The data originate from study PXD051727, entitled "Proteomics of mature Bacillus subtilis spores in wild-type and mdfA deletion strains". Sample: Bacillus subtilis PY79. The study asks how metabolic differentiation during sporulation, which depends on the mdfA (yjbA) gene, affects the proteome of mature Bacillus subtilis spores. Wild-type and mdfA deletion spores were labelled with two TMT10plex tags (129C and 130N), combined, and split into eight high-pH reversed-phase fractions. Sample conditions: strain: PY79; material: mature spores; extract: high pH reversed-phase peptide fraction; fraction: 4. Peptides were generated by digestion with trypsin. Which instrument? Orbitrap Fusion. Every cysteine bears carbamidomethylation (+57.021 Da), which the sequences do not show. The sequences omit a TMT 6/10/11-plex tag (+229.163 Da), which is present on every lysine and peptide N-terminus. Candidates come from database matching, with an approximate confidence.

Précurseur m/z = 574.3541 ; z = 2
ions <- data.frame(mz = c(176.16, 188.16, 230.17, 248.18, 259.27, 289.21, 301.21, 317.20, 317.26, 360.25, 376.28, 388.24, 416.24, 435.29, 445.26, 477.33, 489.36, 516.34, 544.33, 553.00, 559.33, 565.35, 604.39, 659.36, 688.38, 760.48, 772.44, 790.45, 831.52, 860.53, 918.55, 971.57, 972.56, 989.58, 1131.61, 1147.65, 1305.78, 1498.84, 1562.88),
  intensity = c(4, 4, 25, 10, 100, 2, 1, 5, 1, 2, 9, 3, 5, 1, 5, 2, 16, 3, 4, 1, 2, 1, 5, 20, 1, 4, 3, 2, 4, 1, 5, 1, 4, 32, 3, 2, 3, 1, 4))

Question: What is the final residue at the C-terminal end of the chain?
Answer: Lysine (K).

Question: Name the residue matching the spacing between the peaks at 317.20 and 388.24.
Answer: With a residue mass of 71.04, alanine (A) matches the gap of 71.04.

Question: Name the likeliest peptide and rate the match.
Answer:
* SAGVDLK, 90%

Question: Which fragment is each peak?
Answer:
tag ion	230.17
a1	289.21
b1	317.20
a2	360.25
y1	376.28
b2	388.24
b3	445.26
y2	489.36
a4	516.34
b4	544.33
parent-H2O++	565.35
y3	604.39
b5	659.36
y5	760.48
b6	772.44
y6	831.52

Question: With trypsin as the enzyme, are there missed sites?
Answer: None.

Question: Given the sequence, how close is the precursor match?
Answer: Error in ppm: -6.8 (calculated m/z 574.3580).

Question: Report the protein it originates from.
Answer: NAD-dependent malic enzyme 1 (mleA, P54572), residues 253 to 259.